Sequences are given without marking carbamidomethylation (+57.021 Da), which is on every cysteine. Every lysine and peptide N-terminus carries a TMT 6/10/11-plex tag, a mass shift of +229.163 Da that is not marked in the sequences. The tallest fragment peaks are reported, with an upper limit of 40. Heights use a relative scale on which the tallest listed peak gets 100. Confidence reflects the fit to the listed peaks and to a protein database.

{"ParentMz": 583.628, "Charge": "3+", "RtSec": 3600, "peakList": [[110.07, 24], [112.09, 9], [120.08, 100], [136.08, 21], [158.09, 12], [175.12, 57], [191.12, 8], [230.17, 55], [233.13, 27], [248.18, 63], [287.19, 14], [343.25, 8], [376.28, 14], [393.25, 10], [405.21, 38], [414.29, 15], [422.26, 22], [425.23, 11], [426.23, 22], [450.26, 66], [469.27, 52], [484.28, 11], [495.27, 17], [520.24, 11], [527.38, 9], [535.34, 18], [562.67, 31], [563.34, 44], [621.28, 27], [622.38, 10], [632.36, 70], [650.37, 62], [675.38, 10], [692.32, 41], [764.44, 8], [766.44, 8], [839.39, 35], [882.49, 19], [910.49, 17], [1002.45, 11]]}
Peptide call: GYISPYFATDTER (prob. 99%)
Modified residues: only the fixed ones | Cleavages seen: 11 of 12 | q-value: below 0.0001 | Order taken from the database: T11-E12
Annotated peaks: 112.09 Imm-R-NH3; 120.08 Imm-F; 136.08 Imm-Y; 158.09 y1-NH3; 175.12 y1; 230.17 whole tag; 287.19 b1; 405.21 y3; 422.26 a2; 450.26 b2; 520.24 y4; 535.34 a3; 563.34 b3; 621.28 y5; 622.38 a4; 632.36 b4-H2O; 650.37 b4; 692.32 y6; 839.39 y7; 882.49 a6; 910.49 b6; 1002.45 y8

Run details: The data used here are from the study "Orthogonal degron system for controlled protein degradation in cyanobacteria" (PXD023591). Sample organism: Synechococcus elongatus PCC 7942 = FACHB-805. Experimental condition: strain: PCC 7942; method: TMT labelling, nanoLC-MS/MS Q Exactive HF-X, HCD DDA; mixed conditions: uninduced, 2 h induced, 4 h induced degron system (3 replicates each). enzyme=trypsin.